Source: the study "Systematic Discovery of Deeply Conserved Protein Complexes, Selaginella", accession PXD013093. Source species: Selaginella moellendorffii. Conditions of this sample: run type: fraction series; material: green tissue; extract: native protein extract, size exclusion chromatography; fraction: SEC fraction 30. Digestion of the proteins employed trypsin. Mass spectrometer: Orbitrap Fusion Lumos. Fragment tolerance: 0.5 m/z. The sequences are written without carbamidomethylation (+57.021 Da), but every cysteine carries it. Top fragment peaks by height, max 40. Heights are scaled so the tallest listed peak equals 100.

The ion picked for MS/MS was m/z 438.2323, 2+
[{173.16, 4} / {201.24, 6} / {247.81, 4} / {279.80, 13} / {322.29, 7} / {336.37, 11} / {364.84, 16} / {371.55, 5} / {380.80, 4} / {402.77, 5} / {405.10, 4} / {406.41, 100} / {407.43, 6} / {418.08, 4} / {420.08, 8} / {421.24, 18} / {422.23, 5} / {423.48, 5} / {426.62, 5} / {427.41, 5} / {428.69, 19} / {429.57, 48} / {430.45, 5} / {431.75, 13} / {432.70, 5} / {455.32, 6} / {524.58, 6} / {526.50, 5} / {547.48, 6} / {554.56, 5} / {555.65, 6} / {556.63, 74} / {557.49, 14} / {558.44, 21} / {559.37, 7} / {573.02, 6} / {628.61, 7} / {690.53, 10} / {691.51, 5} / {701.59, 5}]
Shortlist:
* FGIHVM(+15.99)R: 0.99
PTMs: oxidation on M6
Chemical formula: C39H62N12O9S
Matched intensity: 32%
Cleavages seen: 6 of 6
Order taken from the database: none
Peak assignments:
y2 +M(+15.99)R 322.29
y3 +V 421.24
y4 +H 558.44
y4^2 279.80
y5^2 +I 336.37
y6^2 +G 364.84
b4 455.32
b5 +V 554.56
b6 +M(+15.99) 701.59
p-H2O^2 429.57
y3+i 422.23
y4+i 559.37